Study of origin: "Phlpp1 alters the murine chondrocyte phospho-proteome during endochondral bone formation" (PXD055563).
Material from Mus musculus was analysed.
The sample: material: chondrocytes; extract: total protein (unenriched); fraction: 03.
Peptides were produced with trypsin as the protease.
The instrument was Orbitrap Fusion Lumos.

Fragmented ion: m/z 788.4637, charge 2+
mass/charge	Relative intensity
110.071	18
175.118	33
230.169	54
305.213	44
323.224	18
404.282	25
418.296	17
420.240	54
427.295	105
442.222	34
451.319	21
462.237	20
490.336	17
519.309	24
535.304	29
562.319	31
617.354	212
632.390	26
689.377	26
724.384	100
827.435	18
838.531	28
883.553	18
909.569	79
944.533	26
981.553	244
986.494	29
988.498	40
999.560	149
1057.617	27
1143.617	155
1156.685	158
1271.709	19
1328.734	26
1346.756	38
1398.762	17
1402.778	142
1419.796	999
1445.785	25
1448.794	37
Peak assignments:
451.319  y1
944.533  y6
1057.617  y7
1156.685  y8
420.240  b1
519.309  b2
632.390  b3
981.553  b6
305.213  intact tag
Assignment: [+304.2071]-DVIIVDSGK[+304.2071] with a sodium ion in place of a proton (+21.982 Da); the site is not settled
Assignment confidence: 0.90
Alternative assignments: none in contention
Taxon: Mus musculus
Precursor neutral mass: 1574.913 Da